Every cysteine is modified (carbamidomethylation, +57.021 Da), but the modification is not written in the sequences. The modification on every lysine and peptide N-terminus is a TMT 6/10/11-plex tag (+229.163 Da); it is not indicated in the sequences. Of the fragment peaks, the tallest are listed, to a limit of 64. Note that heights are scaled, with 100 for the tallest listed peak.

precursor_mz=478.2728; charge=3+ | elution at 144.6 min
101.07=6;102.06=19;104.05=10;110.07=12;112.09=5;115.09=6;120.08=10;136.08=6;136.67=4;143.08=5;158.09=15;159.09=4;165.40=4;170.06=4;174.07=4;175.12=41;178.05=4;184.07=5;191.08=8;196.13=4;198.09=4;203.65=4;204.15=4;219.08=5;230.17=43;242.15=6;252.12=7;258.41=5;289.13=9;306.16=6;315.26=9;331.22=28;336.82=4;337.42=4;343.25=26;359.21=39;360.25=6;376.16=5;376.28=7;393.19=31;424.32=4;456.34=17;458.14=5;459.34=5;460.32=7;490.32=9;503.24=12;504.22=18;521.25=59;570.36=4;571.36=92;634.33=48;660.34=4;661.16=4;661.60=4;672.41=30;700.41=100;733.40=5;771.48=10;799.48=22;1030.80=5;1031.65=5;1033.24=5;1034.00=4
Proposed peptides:
* LLDEVIQSMR - 99%
Molecular formula: C59[13C]4H110N15[15N]O19S; Monoisotopic mass: 1431.7958 Da; Cleavages seen: 9 of 9; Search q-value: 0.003; Taxon: Mus musculus; Precursor neutral mass: 1431.797 Da; Residues the ladder does not order: none
Assigned peaks: 101.07 Q immonium, 102.06 E immonium, 104.05 M immonium, 112.09 R-17 immonium, 158.09 y_1-17, 175.12 y_1, 191.08 int. SM-28, 219.08 int. SM, 230.17 cleaved tag, 242.15 int. IQ, 252.12 y_4-18(2+), 289.13 y_2-17, 306.16 y_2, 315.26 a_1, 343.25 b_1, 376.16 y_3-17, 393.19 y_3, 456.34 b_2, 503.24 y_4-18, 504.22 y_4-17, 521.25 y_4, 571.36 b_3, 634.33 y_5, 672.41 a_4, 700.41 b_4, 733.40 y_6, 771.48 a_5, 799.48 b_5

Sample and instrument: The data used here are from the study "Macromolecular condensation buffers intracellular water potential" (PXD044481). Organism of origin: Mus musculus. Sample details: material: primary lung fibroblasts; tmt channels: control, hypoosmotic, hyperosmotic, low temperature, high temperature (duplicates) mixed in one run. The protein sample was treated with trypsin for digestion. Fragmentation by HCD; spectra measured on Q Exactive.